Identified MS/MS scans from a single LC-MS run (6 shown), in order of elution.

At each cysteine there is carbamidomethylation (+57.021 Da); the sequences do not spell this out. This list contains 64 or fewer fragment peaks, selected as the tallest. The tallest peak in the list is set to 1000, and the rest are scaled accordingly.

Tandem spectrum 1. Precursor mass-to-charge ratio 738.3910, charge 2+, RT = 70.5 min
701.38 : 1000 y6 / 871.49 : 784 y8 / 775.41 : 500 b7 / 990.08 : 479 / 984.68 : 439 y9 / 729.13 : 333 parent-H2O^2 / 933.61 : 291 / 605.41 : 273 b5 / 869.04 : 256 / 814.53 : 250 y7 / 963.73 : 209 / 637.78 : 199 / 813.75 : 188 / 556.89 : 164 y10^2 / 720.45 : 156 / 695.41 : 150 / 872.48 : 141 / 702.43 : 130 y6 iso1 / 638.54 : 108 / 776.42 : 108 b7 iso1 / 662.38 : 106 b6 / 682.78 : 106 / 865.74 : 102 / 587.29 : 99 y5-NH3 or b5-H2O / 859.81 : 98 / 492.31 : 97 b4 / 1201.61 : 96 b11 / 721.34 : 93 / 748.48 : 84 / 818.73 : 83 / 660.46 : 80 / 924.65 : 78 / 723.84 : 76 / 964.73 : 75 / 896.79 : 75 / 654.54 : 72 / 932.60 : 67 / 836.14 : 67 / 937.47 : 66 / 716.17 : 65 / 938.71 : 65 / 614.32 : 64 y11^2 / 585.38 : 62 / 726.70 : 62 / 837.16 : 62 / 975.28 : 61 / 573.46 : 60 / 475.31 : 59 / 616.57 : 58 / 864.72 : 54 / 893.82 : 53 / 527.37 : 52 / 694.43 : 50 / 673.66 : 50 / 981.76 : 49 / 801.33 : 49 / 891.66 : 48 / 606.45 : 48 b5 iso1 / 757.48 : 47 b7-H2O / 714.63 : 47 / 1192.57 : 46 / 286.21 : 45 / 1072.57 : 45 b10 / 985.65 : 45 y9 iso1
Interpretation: TFDKLGIPEAEQK
Confidence: 99%
Explained intensity: 51%

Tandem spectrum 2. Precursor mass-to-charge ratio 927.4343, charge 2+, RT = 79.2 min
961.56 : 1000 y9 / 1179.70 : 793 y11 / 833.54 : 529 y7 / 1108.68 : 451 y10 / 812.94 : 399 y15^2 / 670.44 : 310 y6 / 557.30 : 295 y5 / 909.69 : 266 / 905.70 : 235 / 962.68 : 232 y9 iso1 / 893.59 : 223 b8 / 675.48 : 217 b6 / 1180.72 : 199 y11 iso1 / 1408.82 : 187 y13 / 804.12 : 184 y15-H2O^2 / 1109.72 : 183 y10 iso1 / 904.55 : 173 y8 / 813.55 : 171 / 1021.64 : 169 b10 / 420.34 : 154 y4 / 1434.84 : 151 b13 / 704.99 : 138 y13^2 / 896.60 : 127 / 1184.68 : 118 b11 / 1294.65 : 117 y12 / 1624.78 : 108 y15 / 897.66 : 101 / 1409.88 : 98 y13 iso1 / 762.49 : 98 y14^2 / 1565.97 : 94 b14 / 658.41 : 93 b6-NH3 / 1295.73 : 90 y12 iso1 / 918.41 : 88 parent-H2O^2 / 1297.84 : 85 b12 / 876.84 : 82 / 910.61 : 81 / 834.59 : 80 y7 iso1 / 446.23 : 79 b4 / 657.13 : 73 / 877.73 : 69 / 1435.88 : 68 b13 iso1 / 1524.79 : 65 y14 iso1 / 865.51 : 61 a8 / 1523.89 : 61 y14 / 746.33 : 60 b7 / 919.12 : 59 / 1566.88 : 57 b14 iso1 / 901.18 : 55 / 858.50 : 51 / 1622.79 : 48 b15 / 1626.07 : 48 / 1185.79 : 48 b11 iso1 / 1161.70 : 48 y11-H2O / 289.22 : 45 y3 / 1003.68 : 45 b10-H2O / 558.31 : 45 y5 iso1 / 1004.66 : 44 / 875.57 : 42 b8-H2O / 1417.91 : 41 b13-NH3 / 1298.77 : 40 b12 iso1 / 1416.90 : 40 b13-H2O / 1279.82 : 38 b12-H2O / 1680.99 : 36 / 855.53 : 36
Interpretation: TKTDNDAFGAYLHMGGR
Confidence: 99%
Explained intensity: 84%

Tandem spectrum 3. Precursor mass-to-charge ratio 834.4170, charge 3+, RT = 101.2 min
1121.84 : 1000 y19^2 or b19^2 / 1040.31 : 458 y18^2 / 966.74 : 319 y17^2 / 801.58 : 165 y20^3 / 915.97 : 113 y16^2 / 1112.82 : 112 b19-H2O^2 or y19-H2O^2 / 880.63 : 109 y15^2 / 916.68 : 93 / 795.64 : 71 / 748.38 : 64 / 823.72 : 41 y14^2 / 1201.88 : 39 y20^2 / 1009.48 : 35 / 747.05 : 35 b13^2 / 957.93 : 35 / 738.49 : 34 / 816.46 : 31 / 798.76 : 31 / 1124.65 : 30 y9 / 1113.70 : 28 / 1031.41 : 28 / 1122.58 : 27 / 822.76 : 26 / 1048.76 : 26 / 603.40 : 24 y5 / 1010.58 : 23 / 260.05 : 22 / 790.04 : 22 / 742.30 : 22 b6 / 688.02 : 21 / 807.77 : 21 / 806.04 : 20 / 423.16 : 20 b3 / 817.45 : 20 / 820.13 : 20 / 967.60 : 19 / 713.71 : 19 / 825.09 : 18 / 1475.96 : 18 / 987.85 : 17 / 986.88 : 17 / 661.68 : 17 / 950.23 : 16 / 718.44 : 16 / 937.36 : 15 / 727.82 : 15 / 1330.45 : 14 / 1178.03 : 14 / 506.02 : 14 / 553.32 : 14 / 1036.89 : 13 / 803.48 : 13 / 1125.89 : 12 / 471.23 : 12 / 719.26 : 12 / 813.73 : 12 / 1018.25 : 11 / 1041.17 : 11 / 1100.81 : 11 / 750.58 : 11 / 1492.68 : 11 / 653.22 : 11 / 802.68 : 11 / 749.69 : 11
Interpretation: VCYFTANGITHIDYKDTELLK
Confidence: 99%
Explained intensity: 69%

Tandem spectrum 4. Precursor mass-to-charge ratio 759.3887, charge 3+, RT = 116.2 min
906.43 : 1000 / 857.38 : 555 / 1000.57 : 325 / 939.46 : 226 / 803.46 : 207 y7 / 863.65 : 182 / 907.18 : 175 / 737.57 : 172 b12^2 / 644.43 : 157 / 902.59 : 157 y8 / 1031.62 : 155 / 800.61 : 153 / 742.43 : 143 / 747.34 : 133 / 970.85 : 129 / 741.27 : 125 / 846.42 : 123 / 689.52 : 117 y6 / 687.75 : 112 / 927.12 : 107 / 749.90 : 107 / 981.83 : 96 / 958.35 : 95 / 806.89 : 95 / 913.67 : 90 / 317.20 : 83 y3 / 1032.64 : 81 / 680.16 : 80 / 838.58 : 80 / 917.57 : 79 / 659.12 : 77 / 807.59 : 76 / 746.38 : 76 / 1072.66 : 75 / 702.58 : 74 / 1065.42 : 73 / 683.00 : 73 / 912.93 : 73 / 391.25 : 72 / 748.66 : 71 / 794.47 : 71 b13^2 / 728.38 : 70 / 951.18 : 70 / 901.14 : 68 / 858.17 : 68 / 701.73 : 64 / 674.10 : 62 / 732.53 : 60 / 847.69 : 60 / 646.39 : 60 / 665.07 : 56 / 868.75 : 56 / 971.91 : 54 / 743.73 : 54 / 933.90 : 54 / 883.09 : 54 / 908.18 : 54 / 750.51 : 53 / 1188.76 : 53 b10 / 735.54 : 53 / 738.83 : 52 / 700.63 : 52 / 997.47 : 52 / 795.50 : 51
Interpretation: SLQQIDRSLFWVNPDCGLK
Confidence: 90%
Explained intensity: 11%

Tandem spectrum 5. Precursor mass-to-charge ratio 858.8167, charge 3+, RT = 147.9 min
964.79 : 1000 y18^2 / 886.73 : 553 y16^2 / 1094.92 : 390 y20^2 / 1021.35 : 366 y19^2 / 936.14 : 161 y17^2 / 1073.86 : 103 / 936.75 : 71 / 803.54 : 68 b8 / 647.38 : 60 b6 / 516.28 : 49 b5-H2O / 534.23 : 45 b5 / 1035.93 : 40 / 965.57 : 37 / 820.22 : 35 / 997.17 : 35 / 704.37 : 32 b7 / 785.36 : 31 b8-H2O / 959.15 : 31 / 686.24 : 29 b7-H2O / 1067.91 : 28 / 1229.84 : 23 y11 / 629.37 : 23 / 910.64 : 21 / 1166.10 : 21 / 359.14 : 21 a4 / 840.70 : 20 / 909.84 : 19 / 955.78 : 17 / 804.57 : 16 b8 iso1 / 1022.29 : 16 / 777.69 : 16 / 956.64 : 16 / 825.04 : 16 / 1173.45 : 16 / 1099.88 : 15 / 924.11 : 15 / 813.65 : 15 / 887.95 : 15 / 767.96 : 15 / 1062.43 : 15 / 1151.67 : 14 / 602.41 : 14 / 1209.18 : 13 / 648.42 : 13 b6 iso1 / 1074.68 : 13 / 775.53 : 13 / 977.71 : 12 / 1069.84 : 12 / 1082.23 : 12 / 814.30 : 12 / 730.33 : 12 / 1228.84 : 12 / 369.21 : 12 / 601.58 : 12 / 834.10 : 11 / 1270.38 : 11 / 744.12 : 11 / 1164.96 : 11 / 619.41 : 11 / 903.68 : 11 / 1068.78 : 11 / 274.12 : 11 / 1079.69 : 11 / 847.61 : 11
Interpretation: SADIFLGVPFNIASYALLTHLIAK
Confidence: 90%
Explained intensity: 75%

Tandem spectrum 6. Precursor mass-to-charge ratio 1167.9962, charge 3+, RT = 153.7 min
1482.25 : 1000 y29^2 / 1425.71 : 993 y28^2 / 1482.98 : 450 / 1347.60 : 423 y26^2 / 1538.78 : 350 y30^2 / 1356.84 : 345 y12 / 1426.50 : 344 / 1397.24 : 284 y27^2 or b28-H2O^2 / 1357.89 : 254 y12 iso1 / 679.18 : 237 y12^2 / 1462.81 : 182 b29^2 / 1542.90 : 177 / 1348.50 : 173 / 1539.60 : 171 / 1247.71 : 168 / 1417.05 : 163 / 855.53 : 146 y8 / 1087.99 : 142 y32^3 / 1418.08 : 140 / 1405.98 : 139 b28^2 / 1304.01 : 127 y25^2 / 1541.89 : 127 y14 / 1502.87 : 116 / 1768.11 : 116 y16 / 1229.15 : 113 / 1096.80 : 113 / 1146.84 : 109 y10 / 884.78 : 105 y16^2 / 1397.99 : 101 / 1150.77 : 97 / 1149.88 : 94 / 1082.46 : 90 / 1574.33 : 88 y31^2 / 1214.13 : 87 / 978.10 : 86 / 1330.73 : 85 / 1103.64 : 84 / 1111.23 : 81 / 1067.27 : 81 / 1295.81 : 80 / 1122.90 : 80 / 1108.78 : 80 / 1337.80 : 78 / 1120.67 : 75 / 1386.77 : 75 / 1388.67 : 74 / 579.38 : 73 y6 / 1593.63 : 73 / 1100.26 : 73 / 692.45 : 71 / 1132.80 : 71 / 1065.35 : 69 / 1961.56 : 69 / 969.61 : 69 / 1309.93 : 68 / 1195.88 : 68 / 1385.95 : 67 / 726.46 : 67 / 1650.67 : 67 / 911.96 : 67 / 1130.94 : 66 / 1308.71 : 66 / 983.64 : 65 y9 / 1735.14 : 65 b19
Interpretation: LGANAILGVSIAVARAAADLLGQPLYKYLGGFNGK
Confidence: 90%
Explained intensity: 54%

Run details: Material from Staphylococcus aureus subsp. aureus str. Newman was analysed. The protease here was trypsin. Peptides were fragmented with CID. MS2 resolution: low (0.5 m/z tolerance).